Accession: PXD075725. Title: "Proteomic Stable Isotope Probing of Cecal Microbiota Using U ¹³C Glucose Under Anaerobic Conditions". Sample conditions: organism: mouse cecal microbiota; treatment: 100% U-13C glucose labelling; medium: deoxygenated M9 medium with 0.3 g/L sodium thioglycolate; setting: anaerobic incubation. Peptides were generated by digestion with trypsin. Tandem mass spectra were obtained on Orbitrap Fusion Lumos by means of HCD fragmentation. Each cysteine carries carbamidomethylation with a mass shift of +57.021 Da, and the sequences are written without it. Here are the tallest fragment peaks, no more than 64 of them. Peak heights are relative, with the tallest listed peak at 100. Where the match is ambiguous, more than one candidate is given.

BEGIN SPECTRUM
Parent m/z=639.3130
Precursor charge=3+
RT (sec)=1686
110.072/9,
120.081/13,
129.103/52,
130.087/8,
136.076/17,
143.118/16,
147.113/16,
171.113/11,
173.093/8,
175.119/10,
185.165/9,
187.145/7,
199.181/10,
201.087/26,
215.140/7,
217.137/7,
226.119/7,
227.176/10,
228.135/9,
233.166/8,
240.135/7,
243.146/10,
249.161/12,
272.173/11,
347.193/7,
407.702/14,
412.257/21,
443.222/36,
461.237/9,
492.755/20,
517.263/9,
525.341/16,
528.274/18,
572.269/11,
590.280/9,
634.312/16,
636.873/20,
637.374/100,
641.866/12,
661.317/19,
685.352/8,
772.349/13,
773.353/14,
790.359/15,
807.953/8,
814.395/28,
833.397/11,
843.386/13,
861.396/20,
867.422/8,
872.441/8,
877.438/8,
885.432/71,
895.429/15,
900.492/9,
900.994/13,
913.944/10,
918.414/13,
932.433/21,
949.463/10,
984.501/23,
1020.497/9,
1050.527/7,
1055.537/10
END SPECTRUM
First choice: KASETPAEAVAAEAENKEA [almost certain]
PTMs: none
Elemental formula: C79H130N22O33
Monoisotopic mass: 1914.9171 Da
Share of listed intensity explained: 45%
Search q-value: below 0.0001
Precursor neutral mass: 1914.917 Da
Identified fragments: 885.432 = b9, 443.222 = b9(2+), 814.395 = b8, 201.087 = y2-18, 984.501 = b10, 932.433 = y9, 492.755 = b10(2+), 861.396 = y8, 661.317 = y6, 528.274 = b11(2+), 143.118 = int(AV-28), 790.359 = y7, 407.702 = b8(2+), 772.349 = y7-18, 843.386 = y8-18, 572.269 = y5-18, 171.113 = int(AV), 243.146 = int(NK), 913.944 = b18(2+), 1055.537 = b11, 517.263 = b5, 590.280 = y5, 461.237 = y4, 685.352 = b7, 867.422 = b9-18, 347.193 = y3